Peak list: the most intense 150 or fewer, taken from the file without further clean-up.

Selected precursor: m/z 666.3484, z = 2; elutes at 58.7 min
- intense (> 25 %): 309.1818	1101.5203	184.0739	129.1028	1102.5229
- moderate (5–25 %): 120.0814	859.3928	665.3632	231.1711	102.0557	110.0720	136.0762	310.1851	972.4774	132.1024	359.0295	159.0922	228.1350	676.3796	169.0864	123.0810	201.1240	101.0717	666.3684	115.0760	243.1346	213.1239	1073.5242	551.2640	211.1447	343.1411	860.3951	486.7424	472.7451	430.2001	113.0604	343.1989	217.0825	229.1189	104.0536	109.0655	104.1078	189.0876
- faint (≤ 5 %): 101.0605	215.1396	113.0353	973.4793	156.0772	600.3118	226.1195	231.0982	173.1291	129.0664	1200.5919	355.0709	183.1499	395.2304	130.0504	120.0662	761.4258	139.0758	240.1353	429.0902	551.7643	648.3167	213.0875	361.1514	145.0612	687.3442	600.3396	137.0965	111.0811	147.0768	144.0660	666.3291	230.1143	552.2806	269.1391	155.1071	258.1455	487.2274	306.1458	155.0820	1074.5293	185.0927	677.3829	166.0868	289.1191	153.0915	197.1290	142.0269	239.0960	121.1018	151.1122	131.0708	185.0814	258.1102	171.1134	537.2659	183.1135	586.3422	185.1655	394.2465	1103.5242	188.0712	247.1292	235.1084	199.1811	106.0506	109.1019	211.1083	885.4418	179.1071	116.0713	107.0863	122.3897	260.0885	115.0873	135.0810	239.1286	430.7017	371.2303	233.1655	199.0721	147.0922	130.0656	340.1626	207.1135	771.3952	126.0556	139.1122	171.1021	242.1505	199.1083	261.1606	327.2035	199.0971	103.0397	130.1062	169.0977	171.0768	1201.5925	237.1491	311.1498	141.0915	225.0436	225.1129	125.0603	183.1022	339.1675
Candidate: SENRISGDLEVL 99%
Modified residues: none | Monoisotopic mass: 1330.6729 Da | Intensity explained: 28% | Backbone bonds with an ion: 8 of 11 | Precursor neutral mass: 1330.682 Da
Peaks accounted for:
* 132.1024 = y1
* 231.1711 = y2
* 217.0825 = b2
* 487.2274 = b4
* 600.3118 = b5
* 687.3442 = b6
* 859.3928 = b8
* 430.2001 = b8++
* 972.4774 = b9
* 486.7424 = b9++
* 1101.5203 = b10
* 551.2640 = b10++
* 1200.5919 = b11
* 199.0721 = b2-H2O
* 189.0876 = a2
* 1073.5242 = a10
* 240.1353 = int. ISG-H2O
* 258.1455 = int. ISG
* 260.0885 = int. SGD
* 102.0557 = imm E
* 430.7017 = b8++ isotope
* 551.7643 = b10++ isotope
* 860.3951 = b8 isotope
* 973.4793 = b9 isotope
* 1074.5293 = a10 isotope
* 1102.5229 = b10 isotope
* 1103.5242 = b10 2nd isotope
* 1201.5925 = b11 isotope

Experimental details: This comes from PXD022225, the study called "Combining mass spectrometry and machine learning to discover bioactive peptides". This one is from Mus musculus. Sample conditions: material: brain; strain: C57BL/KS; genotype: Lepr db/+; health: lean control; time: age 15 weeks. The experiment did not involve protease digestion of the sample. The fragments were produced by HCD.